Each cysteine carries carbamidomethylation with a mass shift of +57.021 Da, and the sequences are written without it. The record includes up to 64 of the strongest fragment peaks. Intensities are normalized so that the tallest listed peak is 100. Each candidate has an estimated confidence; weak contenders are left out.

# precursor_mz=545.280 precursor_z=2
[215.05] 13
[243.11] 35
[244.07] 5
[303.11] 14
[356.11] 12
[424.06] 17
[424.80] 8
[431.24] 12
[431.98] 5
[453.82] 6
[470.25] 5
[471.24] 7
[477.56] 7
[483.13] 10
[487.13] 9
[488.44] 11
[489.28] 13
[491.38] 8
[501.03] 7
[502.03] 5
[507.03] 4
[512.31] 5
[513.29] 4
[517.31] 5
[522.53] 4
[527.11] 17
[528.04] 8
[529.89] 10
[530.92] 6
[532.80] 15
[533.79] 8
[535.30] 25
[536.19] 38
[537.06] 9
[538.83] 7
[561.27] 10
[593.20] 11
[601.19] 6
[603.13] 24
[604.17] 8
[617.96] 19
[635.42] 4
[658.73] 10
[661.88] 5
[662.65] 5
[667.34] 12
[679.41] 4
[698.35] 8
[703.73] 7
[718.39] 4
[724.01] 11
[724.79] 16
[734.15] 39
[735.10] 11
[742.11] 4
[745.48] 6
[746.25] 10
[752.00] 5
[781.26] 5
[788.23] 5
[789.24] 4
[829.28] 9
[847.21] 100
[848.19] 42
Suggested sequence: LELMNWGAR, 99%
PTMs: none; Chemical formula: C48H76N14O13S; Calculated monoisotopic mass: 1088.5437 Da; Explained intensity: 47%; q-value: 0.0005; Protein match: Aldose 1-epimerase (KP509_35G044900, A0A8T2QEY3); Location: 54-62; Species: Ceratopteris richardii; Observed mass: 1088.545 Da
Fragment annotation: y(7) = 847.21, y(7) iso1 = 848.19, y(6) = 734.15, precursor-H2O^2 = 536.19, b(2) = 243.11, y(5) = 603.13, y(3) = 303.11, a(2) = 215.05, y(4) = 489.28, b(3) = 356.11, y(6) iso1 = 735.10, b(4) = 487.13, y(5) iso1 = 604.17, b(5) = 601.19

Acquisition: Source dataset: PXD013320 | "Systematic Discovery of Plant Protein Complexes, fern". The specimen is from Ceratopteris richardii. Native protein complexes of fern (Ceratopteris richardii) frond extract were separated by size exclusion chromatography to profile co-fractionating proteins. Runs are consecutive fractions of a single separation, with no treatment comparison. Sample conditions: run type: fraction series; material: frond extract; extract: native extract, size exclusion chromatography. Protein digestion was performed with trypsin. Recorded on Orbitrap Fusion. Expect fragment mass errors of up to 0.5 m/z.